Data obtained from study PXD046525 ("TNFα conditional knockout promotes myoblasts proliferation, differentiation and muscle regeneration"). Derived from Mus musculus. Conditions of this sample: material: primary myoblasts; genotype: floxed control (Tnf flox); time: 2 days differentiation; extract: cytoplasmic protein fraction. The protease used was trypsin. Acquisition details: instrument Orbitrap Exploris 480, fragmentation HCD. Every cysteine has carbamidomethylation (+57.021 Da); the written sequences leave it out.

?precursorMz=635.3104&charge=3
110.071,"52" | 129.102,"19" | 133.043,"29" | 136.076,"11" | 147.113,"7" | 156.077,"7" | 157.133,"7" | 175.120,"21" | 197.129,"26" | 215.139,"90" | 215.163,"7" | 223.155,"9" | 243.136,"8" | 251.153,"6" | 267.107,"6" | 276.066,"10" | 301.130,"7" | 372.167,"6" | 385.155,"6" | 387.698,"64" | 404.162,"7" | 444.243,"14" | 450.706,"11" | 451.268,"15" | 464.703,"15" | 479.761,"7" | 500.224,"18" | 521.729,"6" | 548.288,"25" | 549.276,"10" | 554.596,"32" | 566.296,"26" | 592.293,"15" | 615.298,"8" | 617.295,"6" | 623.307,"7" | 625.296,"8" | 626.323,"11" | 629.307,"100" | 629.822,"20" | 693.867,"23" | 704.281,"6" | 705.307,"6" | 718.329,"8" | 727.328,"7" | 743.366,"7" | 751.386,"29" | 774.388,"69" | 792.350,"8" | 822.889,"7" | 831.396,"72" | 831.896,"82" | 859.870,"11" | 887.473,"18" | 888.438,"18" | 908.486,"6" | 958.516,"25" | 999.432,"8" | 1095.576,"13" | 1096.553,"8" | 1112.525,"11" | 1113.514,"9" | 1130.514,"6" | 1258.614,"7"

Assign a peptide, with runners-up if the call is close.
EICDKYHAIHADIYR
How sure: firm, 99%

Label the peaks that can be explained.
[(629.307, "parent-H2O+++"), (215.139, "a2+"), (831.896, "y13++ iso1"), (831.396, "y13++"), (774.388, "y6+"), (387.698, "y6++"), (110.071, "H immonium"), (751.386, "y12++"), (133.043, "C(cam) immonium"), (566.296, "y4+"), (548.288, "y9++"), (958.516, "y8+"), (693.867, "y11++"), (175.120, "y1+"), (629.822, "y10++"), (500.224, "b8-H2O++"), (887.473, "y7+"), (592.293, "y14+++"), (451.268, "y3+"), (464.703, "b7-H2O++"), (444.243, "y7++"), (1095.576, "y9+"), (1112.525, "b9-H2O+"), (136.076, "Y immonium"), (549.276, "y4-NH3+"), (276.066, "internal CD"), (1113.514, "b9-NH3+"), (223.155, "internal IH-CO"), (999.432, "b8-H2O+"), (625.296, "b10-H2O++"), (243.136, "b2+"), (718.329, "b12-H2O++"), (822.889, "y13-NH3++"), (301.130, "internal YH"), (479.761, "y8++"), (1258.614, "y10+"), (404.162, "internal CDK"), (727.328, "b12++"), (1130.514, "b9+"), (251.153, "internal IH"), (372.167, "internal YHA"), (385.155, "b3-H2O+")]